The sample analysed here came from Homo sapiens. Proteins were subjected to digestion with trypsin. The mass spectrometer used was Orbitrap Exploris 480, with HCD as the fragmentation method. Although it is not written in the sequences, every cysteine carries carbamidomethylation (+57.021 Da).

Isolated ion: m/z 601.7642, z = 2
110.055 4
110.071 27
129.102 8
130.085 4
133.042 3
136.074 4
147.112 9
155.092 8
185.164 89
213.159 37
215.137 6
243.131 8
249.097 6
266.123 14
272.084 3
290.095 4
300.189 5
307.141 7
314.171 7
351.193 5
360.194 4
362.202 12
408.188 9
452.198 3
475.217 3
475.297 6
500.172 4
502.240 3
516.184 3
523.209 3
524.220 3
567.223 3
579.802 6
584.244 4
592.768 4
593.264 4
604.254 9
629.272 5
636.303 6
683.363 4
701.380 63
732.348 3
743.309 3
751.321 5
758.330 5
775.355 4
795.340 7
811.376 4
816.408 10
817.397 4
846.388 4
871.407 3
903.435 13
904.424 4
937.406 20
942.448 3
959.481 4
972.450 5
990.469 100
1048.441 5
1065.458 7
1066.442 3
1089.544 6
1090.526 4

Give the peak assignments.
147.112 is y1, 307.141 is y2, 408.188 is y3, 523.209 is y4, 636.303 is y5, 751.321 is y6, 937.406 is y7, 1065.458 is y8, 266.123 is b2, 452.198 is b3, 567.223 is b4, 795.340 is b6, 129.102 is y1-H2O, 130.085 is y1-NH3, 1048.441 is y8-NH3, 524.220 is y8-H2O 2+, 249.097 is b2-NH3, 592.768 is prec-H2O 2+, 593.264 is prec-NH3 2+, 110.071 is immonium H, 133.042 is immonium C(cam)

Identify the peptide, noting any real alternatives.
HQWDLDTCK
Estimated confidence: very strong
Lower-ranked matches: none in contention

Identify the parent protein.
Rab9 effector protein with kelch motifs (RABEPK, Q7Z6M1), residues 73 to 81.

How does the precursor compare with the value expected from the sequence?
The error is -4.0 ppm, given a calculated m/z of 601.7666.